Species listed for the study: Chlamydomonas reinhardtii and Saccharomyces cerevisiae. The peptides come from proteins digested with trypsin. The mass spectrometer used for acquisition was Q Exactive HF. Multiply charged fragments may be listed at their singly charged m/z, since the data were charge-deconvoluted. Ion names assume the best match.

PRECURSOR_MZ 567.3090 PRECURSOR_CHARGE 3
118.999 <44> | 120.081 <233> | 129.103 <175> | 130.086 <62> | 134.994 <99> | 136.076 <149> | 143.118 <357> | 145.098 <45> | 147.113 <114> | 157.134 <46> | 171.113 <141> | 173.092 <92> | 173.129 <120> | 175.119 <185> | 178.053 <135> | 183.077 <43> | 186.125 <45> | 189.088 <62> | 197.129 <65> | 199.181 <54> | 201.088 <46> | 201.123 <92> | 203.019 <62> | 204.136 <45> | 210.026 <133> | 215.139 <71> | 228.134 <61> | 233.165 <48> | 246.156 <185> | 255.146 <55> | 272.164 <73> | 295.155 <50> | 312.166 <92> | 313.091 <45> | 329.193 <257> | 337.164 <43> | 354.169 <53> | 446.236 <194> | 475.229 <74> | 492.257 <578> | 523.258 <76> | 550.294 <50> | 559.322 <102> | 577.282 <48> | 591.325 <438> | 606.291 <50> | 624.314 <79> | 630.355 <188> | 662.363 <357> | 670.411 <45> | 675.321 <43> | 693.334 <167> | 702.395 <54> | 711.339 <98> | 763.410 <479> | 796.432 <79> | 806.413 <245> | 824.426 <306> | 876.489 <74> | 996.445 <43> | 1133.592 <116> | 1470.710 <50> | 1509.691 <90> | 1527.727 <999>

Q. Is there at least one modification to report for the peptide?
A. No.

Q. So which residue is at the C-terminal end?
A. It is arginine (R).

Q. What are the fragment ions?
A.
136.08  immonium Y
143.12  LG-CO internal
145.10  TA-CO internal
171.11  LG internal
173.09  TA internal
173.13  a(2)
175.12  y(1)
189.09  TS internal
197.13  IT-H2O internal
201.12  b(2)
215.14  IT internal
255.15  y(2)-NH3
312.17  y(3)-NH3
329.19  y(3)
475.23  y(4)-NH3
492.26  y(4)
523.26  b(5)
591.33  y(5)
624.31  b(6)
662.36  y(6)
693.33  b(7)-H2O
711.34  b(7)
763.41  y(7)
796.43  a(8)
806.41  b(8)-H2O
824.43  b(8)
876.49  y(8)

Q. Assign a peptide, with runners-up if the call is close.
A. {"SLGHQTSLITAVYGPR": 0.99}

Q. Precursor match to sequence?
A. Calculated m/z: 567.3090; error: -0.1 ppm.